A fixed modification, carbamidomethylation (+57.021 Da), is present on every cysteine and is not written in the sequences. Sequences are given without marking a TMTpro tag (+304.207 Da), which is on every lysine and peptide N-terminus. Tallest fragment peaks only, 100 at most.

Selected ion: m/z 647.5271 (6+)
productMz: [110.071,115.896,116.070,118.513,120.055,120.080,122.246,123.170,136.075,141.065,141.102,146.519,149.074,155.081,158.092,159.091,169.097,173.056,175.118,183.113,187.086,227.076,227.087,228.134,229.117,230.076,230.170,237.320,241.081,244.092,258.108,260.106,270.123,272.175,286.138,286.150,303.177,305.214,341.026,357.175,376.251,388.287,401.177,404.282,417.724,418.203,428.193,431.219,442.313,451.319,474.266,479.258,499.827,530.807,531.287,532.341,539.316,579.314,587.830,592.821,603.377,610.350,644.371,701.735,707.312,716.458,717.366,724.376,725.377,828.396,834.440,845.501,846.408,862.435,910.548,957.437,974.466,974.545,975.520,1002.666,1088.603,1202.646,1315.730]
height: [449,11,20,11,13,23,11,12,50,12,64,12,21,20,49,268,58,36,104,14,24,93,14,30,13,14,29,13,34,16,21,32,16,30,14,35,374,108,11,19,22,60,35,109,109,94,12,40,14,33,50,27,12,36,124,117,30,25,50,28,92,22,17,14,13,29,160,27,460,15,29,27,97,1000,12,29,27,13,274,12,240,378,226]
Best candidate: VQALEEANNDLENKIQDWYDKK
Probability correct: 90%
Could also be: none
Mods: only the fixed ones | Mass error: +0.7 ppm | Explained intensity: 14% | Bonds covered: 9 of 21 | Taxon: Homo sapiens | Neutral mass: 3879.119 Da | Residues whose order the peaks leave open: A7-Y19
Fragment ions:
- y_1 +K, 451.319
- y_2^2 +K, 442.313
- y_3^2 +D, 499.827
- b_1 +V, 404.282
- b_2 +Q, 532.341
- b_3 +A, 603.377
- b_4 +L, 716.458
- b_5 +E, 845.501
- b_6 +E, 974.545
- immonium Y, 136.075
- immonium W, 159.091
- tag ion, 305.214

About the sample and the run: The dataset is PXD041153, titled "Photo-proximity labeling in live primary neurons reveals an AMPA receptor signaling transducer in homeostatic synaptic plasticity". The sample derives from Rattus norvegicus. Experimental condition: material: primary neurons. Protein digestion was performed with trypsin. The data come from Orbitrap Exploris 480. Fragment m/z values are singly charged equivalents where a charge could be assigned, and as recorded otherwise.